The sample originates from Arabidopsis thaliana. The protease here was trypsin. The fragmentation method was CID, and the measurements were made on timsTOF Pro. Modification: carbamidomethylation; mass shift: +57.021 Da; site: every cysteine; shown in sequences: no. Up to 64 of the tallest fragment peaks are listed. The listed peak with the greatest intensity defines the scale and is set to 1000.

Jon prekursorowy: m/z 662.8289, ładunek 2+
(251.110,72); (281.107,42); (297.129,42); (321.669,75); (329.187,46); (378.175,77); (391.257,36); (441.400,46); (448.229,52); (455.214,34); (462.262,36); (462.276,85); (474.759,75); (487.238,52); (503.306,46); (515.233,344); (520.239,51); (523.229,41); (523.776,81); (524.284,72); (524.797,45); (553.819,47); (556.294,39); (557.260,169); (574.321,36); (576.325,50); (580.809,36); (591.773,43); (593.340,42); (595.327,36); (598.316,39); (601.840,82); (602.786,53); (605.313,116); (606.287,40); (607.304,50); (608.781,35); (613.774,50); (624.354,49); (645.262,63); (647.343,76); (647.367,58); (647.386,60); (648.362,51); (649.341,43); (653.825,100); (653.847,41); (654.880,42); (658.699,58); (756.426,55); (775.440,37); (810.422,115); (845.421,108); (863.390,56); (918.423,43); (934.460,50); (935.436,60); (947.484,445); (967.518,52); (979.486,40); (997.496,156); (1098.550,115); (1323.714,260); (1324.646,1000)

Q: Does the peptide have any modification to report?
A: The answer is no.

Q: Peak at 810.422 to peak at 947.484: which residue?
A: The two peaks differ by 137.062; this matches histidine (H), residue mass 137.059.

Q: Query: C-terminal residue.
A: Residue: lysine (K).

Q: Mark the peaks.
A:
462.276	y4
576.325	y5 +N
647.367	y6 +A
810.422	y7 +Y
947.484	y8 +H
523.776	y9 2+ +V
605.313	y10 2+ +Y
378.175	b3 +DYV
515.233	b4 +H
863.390	b7 +YAN
251.110	a2
487.238	a4
653.825	precursor-H2O 2+
1324.646	precursor

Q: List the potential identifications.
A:
1. DYVHYANAPFK, fairly high

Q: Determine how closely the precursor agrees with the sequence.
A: The calculated value is m/z 662.8197, and the resulting error is +13.9 ppm.